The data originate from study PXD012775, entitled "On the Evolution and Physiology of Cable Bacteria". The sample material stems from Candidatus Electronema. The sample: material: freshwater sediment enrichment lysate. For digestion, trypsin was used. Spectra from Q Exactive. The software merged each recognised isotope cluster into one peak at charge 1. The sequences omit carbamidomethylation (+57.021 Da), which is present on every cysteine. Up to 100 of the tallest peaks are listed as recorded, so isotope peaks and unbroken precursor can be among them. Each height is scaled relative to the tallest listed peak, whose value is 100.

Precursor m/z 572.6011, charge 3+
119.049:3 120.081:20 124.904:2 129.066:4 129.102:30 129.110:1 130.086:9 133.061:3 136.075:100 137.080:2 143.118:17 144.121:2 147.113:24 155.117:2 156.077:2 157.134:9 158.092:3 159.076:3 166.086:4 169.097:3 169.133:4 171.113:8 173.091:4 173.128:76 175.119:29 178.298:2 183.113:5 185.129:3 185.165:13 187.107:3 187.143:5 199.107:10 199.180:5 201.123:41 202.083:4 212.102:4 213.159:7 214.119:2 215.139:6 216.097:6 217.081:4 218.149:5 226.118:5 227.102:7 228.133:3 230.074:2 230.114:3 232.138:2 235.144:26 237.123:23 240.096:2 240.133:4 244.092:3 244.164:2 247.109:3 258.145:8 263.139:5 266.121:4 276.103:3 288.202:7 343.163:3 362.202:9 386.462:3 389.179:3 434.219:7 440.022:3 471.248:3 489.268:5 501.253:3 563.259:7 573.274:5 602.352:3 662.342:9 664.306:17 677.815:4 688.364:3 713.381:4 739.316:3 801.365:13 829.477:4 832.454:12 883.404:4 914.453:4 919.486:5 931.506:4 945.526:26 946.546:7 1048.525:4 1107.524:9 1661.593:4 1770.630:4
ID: VYTYQM[+15.9949]LHTEVCR (0.99)
Chemical formula: C74H114N20O23S2
Monoisotopic mass: 1714.7807 Da
Intensity explained: 27%
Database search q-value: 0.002
From protein: Acetyl-coenzyme A synthetase (acsA, A0A521FZI6)
Neutral mass: 1714.781 Da
Stretches of unproven order: V1-Y2, T3-M6, V11-C12
Peak annotations: 136.075 = immonium Y, 137.080 = immonium Y isotope, 158.092 = y1-NH3, 175.119 = y1, 235.144 = a2, 263.139 = b2, 434.219 = y3, 563.259 = y4, 664.306 = y5, 801.365 = y6, 914.453 = y7